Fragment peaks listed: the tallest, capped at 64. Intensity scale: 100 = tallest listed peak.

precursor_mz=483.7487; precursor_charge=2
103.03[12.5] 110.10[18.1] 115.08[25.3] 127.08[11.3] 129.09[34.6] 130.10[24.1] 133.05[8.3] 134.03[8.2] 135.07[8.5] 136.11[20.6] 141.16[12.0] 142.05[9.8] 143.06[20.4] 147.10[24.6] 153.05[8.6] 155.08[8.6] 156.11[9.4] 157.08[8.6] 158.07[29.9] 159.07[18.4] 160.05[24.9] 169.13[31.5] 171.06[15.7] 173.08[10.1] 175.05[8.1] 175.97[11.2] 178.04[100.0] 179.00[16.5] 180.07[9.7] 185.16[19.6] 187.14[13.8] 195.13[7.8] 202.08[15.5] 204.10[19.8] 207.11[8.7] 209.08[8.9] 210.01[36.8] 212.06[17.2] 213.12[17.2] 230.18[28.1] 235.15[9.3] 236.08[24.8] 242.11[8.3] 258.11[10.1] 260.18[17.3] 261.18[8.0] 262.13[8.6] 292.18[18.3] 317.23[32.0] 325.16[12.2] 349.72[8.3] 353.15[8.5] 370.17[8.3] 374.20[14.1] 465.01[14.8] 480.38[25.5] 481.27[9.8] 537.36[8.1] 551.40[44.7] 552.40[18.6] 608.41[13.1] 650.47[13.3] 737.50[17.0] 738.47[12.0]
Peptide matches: {"[+57.0215]-GDSVAYGLK": "65%", "GD[+57.0215]SVAYGLK": "15%"}
Observed mass: 965.483 Da
Fragment ions (top candidate):
mz,ion
115.08,b1
129.09,y1-18
136.11,imm. Y
147.10,y1
202.08,a2
212.06,b2-18
230.18,b2
260.18,y2
317.23,y3
480.38,y4
481.27,y4 isotope
551.40,y5
552.40,y5 isotope
650.47,y6
737.50,y7

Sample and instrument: The proteins were cleaved with trypsin. Method used for fragmentation: HCD. Fragment m/z values are accurate only to about 0.5.